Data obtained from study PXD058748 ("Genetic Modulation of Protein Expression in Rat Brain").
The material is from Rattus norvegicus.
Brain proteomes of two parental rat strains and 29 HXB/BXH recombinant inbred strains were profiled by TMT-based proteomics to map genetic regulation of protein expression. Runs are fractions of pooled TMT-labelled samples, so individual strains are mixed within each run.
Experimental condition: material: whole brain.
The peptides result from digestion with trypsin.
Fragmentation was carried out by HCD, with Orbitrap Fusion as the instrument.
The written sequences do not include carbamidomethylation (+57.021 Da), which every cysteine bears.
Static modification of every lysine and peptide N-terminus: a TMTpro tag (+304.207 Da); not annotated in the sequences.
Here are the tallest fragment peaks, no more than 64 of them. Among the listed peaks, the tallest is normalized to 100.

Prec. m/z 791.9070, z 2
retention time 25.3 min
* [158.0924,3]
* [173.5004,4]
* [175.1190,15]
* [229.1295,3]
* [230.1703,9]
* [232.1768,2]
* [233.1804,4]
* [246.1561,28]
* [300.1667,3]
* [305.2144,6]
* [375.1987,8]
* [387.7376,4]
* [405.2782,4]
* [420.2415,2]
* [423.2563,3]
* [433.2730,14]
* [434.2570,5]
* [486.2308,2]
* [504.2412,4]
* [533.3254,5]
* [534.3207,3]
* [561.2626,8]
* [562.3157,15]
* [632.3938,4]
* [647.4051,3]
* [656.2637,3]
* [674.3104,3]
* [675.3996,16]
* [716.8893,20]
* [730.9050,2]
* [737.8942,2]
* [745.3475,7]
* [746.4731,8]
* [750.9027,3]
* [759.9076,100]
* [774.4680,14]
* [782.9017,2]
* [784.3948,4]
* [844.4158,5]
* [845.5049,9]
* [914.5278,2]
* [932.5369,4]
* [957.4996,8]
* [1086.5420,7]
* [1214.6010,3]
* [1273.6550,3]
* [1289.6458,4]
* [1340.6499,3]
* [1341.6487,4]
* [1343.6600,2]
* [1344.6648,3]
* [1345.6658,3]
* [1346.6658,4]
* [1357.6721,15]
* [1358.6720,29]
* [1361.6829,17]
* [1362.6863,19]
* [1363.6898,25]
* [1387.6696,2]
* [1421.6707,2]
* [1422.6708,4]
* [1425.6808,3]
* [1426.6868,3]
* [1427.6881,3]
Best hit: QELVASM(+15.99)EEAR (prob. 99%)
Modified residues: oxidation on M7; Calculated monoisotopic mass: 1581.7993 Da; Intensity explained: 56%; Bond coverage: 10 of 10; Observed mass: 1581.799 Da
Interpreted peaks:
* [158.0924,3] [y1-NH3]
* [173.5004,4] [?]
* [175.1190,15] [y1]
* [229.1295,3] [y2-NH3]
* [230.1703,9] [?]
* [232.1768,2] [?]
* [233.1804,4] [?]
* [246.1561,28] [y2]
* [300.1667,3] [?]
* [305.2144,6] [whole tag]
* [375.1987,8] [y3]
* [387.7376,4] [?]
* [405.2782,4] [a1]
* [420.2415,2] [?]
* [423.2563,3] [?]
* [433.2730,14] [b1]
* [434.2570,5] [?]
* [486.2308,2] [y4-H2O]
* [504.2412,4] [y4]
* [533.3254,5] [?]
* [534.3207,3] [a2]
* [561.2626,8] [?]
* [562.3157,15] [b2]
* [632.3938,4] [?]
* [647.4051,3] [a3]
* [656.2637,3] [?]
* [674.3104,3] [y6-CH4SO]
* [675.3996,16] [b3]
* [716.8893,20] [?]
* [730.9050,2] [?]
* [737.8942,2] [?]
* [745.3475,7] [y7-CH4SO]
* [746.4731,8] [a4]
* [750.9027,3] [?]
* [759.9076,100] [precursor-CH4SO 2+]
* [774.4680,14] [b4]
* [782.9017,2] [precursor-H2O 2+]
* [784.3948,4] [?]
* [844.4158,5] [y8-CH4SO]
* [845.5049,9] [b5]
* [914.5278,2] [b6-H2O]
* [932.5369,4] [b6]
* [957.4996,8] [y9-CH4SO]
* [1086.5420,7] [y10-CH4SO]
* [1214.6010,3] [?]
* [1273.6550,3] [b9-CH4SO]
* [1289.6458,4] [?]
* [1340.6499,3] [?]
* [1341.6487,4] [?]
* [1343.6600,2] [?]
* [1344.6648,3] [?]
* [1345.6658,3] [?]
* [1346.6658,4] [?]
* [1357.6721,15] [?]
* [1358.6720,29] [?]
* [1361.6829,17] [?]
* [1362.6863,19] [?]
* [1363.6898,25] [?]
* [1387.6696,2] [?]
* [1421.6707,2] [?]
* [1422.6708,4] [?]
* [1425.6808,3] [?]
* [1426.6868,3] [?]
* [1427.6881,3] [?]